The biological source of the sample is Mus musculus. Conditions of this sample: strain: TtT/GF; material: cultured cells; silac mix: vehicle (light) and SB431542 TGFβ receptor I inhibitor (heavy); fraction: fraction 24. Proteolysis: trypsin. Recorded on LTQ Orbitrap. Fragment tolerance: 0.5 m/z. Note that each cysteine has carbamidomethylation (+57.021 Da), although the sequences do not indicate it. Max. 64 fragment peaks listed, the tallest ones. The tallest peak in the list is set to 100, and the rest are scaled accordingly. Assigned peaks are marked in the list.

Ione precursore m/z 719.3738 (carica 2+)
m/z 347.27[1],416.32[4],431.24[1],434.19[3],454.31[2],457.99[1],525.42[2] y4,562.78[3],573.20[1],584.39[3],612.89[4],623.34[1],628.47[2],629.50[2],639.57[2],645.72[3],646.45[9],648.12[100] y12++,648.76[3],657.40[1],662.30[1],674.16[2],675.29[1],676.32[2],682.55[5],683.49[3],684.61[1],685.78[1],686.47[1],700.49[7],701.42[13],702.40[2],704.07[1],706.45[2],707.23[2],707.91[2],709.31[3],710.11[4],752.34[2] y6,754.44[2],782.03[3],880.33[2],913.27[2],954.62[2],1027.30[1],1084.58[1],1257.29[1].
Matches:
* AAPGGGFQNIACLR(+6.02) - 99%
Calculated mass: 1436.7290 Da | Mass error: +2.8 ppm | Matched intensity: 49% | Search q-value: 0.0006 | Protein match: tRNA (guanine-N(7)-)-methyltransferase (Mettl1, Q9Z120) | Neutral mass: 1436.733 Da | Residues the ladder does not order: P3-Q8, N9-I10, A11-R14